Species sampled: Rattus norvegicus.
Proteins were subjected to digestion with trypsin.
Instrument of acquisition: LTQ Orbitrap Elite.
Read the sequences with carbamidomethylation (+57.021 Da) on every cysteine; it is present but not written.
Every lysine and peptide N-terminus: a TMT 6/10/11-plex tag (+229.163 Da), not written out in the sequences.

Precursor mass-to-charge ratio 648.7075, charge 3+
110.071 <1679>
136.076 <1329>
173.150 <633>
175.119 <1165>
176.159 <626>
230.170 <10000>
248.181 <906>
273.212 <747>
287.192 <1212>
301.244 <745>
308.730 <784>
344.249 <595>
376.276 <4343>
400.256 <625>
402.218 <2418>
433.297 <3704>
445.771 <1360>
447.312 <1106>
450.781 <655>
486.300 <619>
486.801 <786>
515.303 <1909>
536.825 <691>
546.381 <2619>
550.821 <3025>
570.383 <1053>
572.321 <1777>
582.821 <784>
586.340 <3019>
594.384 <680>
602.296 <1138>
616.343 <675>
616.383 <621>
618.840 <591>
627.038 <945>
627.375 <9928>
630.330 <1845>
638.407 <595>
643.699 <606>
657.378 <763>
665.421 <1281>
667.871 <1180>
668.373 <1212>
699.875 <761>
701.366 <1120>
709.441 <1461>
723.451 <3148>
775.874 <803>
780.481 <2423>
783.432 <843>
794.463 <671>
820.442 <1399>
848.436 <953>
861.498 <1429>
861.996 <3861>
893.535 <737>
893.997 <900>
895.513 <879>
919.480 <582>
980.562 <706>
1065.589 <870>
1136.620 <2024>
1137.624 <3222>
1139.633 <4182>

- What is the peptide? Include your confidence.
  M[Oxidation]KETAEAYLGK [0.99]

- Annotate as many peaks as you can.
  - 136.076: imm Y
- 230.170: tag ion
- 376.276: y1
- 433.297: y2
- 546.381: y3
- 582.821: b6++
- 627.375: precursor-CH4SO+++
- 699.875: b8++
- 709.441: y4
- 780.481: y5
- 980.562: y7